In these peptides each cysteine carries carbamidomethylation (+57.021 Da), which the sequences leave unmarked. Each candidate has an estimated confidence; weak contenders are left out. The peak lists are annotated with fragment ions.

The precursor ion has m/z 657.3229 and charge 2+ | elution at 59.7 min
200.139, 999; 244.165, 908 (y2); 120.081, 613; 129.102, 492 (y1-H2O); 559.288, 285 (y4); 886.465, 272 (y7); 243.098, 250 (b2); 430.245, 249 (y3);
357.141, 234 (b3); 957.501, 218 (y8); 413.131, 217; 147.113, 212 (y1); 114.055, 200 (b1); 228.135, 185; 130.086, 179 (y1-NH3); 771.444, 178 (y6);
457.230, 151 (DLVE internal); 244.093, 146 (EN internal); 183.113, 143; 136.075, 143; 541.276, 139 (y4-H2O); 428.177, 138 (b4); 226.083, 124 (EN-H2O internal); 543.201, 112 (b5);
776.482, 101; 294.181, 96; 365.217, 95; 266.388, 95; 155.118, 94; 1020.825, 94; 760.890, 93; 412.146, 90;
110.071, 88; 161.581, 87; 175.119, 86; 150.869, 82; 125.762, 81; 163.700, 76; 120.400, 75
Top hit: (ac)-AENADLVEWPK - near certain, 99%
Modified residues: acetylation on the N-terminus; Elemental formula: C59H88N14O20; Theoretical neutral mass: 1312.6299 Da; Precursor mass error: +1.0 ppm; Explained intensity: 55%; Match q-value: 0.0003; Observed mass: 1312.631 Da

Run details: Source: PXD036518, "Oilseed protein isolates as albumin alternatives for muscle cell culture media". Sample conditions: organism: Brassica napus; material: rapeseed protein isolate; extract: alkaline extraction, acid precipitation, soluble at pH 7.2, ultrafiltration 3 kDa. Cleavage enzyme: trypsin. How were the spectra acquired? On Orbitrap Exploris 480, using HCD.